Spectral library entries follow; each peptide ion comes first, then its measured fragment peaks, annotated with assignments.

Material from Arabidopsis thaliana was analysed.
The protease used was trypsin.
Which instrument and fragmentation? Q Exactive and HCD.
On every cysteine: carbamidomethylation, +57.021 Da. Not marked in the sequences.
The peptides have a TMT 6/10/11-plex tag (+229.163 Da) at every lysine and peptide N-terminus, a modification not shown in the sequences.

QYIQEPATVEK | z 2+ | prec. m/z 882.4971
159.1349	7	?
169.0970	7	?
173.1485	8	?
176.1586	7	?
188.1615	7	?
226.7201	83	?
230.1688	100	whole tag
330.2338	28	a1
358.2265	81	b1
376.2736	37	y1
398.5005	8	?
493.2996	19	a2
505.3149	34	y2
521.2897	57	b2
604.3880	9	y3
605.3884	11	?
606.3776	13	a3
634.3744	29	b3
635.3723	38	?
636.3852	17	?
705.4252	11	y4
706.4309	13	?
717.4023	10	?
735.4437	8	?
762.4326	30	b4
763.4326	33	?
863.4948	9	?
864.4672	13	?
865.4854	9	?
873.5253	49	y6
874.5206	80	?
874.9910	23	?
891.4845	22	b5
892.4783	49	?
1002.5587	13	y7
1003.5605	15	y7 M+1
1113.5951	9	y8-NH3
1114.6195	11	?
1131.6057	12	?
1132.6285	19	?
1244.7103	11	?
1245.7311	11	?
1408.7933	13	?
1607.8666	14	?
1608.8677	24	?
1761.4618	8	?
Reliability: 0.99

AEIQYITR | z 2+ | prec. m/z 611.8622
110.0726	10	?
112.0883	15	imm. R-NH3
115.0882	6	?
116.0723	6	?
136.0774	68	imm. Y
144.0783	6	?
157.1102	4	y1-H2O
158.0943	23	y1-NH3
175.1214	85	y1
176.1620	5	?
186.1549	7	?
188.1618	11	?
215.1423	8	?
226.7086	24	?
226.7392	7	?
230.1733	70	whole tag
241.1332	5	?
242.1533	8	?
248.1842	13	?
259.1433	23	y2-NH3
273.2144	12	a1
276.1698	10	y2
292.1345	4	?
301.2117	19	b1
315.2639	4	?
336.2041	7	?
371.1978	8	internal EIQ
376.2802	13	?
402.2594	10	a2
405.2168	5	internal IQY
430.2557	43	b2
515.3466	5	a3
543.3412	30	b3
552.3173	4	y4
553.3244	6	?
556.3372	7	?
560.3697	8	?
590.3491	7	?
590.8604	5	?
603.3545	12	precursor-NH3²⁺
643.4099	8	a4
671.4035	62	b4
672.4042	79	?
680.3844	6	y5
681.3827	8	?
793.4675	11	y6
794.4686	29	?
806.4760	7	a5
807.4711	11	?
818.4454	4	?
834.4681	29	b5
835.4712	62	?
922.5024	5	y7
923.5206	20	?
947.5366	5	?
948.5703	15	?
994.5558	25	?
1022.5974	5	?
1023.5641	4	?
1048.5629	12	?
1049.5836	19	?
1051.5812	9	?
1065.5897	55	?
1066.5936	100	?
Reliability: 0.99

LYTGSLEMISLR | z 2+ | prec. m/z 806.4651
110.0734	12	?
115.0881	5	?
120.0830	28	?
133.0451	4	?
136.0779	12	imm. Y
158.0962	5	y1-NH3
173.1529	6	?
175.1219	26	y1
175.1588	6	?
176.1622	6	?
183.1526	6	?
186.1559	5	?
188.1630	7	?
201.1268	5	?
226.6981	7	?
226.7292	35	?
230.1741	100	whole tag
230.2033	5	?
248.1843	20	?
272.1774	6	?
315.2644	14	a1
343.2610	22	b1
365.2475	6	?
376.2809	31	?
388.2596	5	?
416.2584	17	?
447.3222	7	?
475.3557	5	?
501.3435	5	?
506.3245	8	b2
529.3425	10	?
530.3296	6	?
544.3277	6	?
619.3746	6	y5
628.3959	4	?
629.3934	6	?
688.9188	5	?
701.9164	6	?
702.4125	6	?
716.4250	5	?
737.9412	5	?
741.4255	7	?
751.4425	7	b5
752.4405	11	?
798.4718	7	?
864.5250	4	b6
865.5123	5	?
866.4788	10	?
875.5535	12	?
950.5275	5	?
993.5731	11	b7
994.5722	12	b7 M+1
995.5680	12	b7 M+2
1007.5565	4	?
1087.6409	11	?
1107.6058	6	?
1108.6075	9	?
1125.6222	6	?
1126.6167	8	?
1270.6753	7	?
1271.6787	16	?
1384.7771	7	?
1455.8179	11	?
1456.7999	30	?
Reliability: 0.99